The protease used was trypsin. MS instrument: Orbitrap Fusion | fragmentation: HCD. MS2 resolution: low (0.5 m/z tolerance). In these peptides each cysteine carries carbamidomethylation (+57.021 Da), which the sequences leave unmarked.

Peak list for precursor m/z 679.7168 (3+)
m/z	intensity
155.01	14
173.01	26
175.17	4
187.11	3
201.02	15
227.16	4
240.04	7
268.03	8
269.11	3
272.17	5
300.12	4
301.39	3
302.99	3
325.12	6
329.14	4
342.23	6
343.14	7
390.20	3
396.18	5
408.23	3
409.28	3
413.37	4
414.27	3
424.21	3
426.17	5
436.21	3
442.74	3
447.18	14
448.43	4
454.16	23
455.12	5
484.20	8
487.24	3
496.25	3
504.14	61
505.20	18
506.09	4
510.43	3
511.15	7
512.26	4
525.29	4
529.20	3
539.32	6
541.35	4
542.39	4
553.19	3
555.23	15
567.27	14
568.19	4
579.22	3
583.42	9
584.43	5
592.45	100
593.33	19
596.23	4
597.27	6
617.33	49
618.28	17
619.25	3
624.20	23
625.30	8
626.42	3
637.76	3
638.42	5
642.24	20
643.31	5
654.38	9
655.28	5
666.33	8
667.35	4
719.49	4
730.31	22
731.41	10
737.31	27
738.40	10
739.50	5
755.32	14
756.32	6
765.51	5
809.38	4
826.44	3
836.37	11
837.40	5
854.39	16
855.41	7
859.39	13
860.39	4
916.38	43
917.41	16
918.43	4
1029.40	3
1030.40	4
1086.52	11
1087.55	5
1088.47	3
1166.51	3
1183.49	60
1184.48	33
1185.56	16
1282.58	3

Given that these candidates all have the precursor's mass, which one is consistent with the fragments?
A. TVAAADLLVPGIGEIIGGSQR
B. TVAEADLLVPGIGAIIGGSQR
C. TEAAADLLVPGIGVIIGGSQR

A = TVAAADLLVPGIGEIIGGSQR. b and y ion matches: 22 for A, 9 for B and 10 for C.

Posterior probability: 0.99
Labelled peaks:
y12^2+: 592.45
y5: 504.14
y12: 1183.49
y6: 617.33
y9: 916.38
y12 13C: 1184.48
b8-H2O: 737.31
a2: 173.01
b7-H2O: 624.20
y7: 730.31
b7: 642.24
y5 13C: 505.20
y6 13C: 618.28
y9 13C: 917.41
b9: 854.39
b2: 201.02
b8: 755.32
y4: 447.18
y8: 859.39
y11: 1086.52
b9-H2O: 836.37
y7 13C: 731.41
b8-H2O 13C: 738.40
b14^2+: 654.38
y12-H2O^2+: 583.42
b7-H2O 13C: 625.30
b4: 343.14
b9 13C: 855.41
b6-H2O: 511.15
b8 13C: 756.32
b4-H2O: 325.12
b9-H2O 13C: 837.40
b3: 272.17
b7 13C: 643.31
y11 13C: 1087.55
y8 13C: 860.39
y10: 1029.40
b6: 529.20
y13: 1282.58
y3: 390.20
y2: 302.99